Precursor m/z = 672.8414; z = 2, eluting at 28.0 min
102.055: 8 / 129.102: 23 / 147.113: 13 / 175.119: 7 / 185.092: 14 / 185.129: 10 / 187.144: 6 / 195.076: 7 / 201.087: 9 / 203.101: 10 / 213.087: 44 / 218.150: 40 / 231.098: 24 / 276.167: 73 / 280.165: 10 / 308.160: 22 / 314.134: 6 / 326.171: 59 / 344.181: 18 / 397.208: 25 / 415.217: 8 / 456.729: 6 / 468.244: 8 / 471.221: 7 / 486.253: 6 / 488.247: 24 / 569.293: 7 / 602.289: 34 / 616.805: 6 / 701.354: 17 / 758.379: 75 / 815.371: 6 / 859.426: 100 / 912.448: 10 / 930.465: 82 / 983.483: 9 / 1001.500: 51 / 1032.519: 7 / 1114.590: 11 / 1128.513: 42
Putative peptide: ETLAATGVNPDTR
Conf.: high
Other candidates: none close
Precursor error: +0.1 ppm | Bond coverage: 10 of 12 | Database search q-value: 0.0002 | Source protein: Small ribosomal subunit protein uS13 (rpsM, Q0RRP6) | Position in protein: 32-44
Peaks accounted for: 102.055 -> a1, 175.119 -> y1, 185.129 -> internal-LA, 203.101 -> a2, 213.087 -> b2-H2O, 231.098 -> b2, 276.167 -> y2, 314.134 -> internal-PDT, 326.171 -> b3-H2O, 344.181 -> b3, 397.208 -> b4-H2O, 415.217 -> b4, 456.729 -> y9-H2O++, 468.244 -> b5-H2O, 471.221 -> y4-NH3, 486.253 -> b5, 488.247 -> y4, 569.293 -> b6-H2O, 602.289 -> y5, 701.354 -> y6, 758.379 -> y7, 859.426 -> y8, 912.448 -> y9-H2O, 930.465 -> y9, 983.483 -> y10-H2O, 1001.500 -> y10, 1114.590 -> y11

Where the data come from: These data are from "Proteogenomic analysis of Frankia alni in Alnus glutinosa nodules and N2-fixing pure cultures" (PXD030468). The biological source of the sample is Frankia alni. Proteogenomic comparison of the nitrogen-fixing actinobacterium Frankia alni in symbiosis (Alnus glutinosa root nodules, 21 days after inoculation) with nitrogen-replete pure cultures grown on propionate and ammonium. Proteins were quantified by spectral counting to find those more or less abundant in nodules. Experimental condition: strain: ACN14a. The digestion used trypsin. Instrument | Q Exactive HF.